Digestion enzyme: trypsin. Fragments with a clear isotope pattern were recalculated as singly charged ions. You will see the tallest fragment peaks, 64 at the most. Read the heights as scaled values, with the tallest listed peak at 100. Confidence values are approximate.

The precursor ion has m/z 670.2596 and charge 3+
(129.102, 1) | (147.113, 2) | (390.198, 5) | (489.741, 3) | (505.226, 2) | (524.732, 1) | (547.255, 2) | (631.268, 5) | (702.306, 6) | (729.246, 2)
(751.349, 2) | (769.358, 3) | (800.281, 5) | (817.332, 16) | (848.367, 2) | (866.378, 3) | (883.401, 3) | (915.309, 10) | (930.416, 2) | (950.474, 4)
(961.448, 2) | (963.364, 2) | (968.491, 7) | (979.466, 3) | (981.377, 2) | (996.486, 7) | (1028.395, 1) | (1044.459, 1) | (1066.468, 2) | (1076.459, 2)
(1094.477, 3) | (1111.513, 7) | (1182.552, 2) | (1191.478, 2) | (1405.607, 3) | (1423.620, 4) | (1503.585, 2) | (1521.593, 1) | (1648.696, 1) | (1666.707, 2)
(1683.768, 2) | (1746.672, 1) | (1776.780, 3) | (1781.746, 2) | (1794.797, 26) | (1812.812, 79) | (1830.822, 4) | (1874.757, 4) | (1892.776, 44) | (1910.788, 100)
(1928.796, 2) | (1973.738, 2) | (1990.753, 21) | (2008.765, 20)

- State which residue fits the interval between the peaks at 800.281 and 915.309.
  The observed gap, 115.028, agrees with the residue mass of aspartate (D), 115.027.

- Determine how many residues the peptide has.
  The peptide is 18 residues long.

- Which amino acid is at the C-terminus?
  The residue is lysine (K).

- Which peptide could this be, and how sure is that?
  {"ENRGS[Phospho]KDNIDAGS[Phospho]DGGEK": 0.99}

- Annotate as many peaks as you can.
  147.113 y1, 390.198 y4, 505.226 y5, 729.246 y7, 800.281 y8, 915.309 y9, 1028.395 y10, 981.377 b8, 129.102 y1-H2O, 631.268 y7-H3PO4, 702.306 y8-H3PO4, 817.332 y9-H3PO4, 930.416 y10-H3PO4, 1044.459 y11-H3PO4, 1781.746 y17-H3PO4, 769.358 b7-H3PO4, 883.401 b8-H3PO4, 963.364 b8-H2O, 996.486 b9-H3PO4, 1076.459 b9-H2O, 1111.513 b10-H3PO4, 1191.478 b10-H2O, 1182.552 b11-H3PO4, 1521.593 b14-H3PO4, 2008.765 precursor

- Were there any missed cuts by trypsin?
  2 left uncut: after R3 and K6.

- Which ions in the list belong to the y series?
  y1, y4, y5, y7, y8, y9 and y10.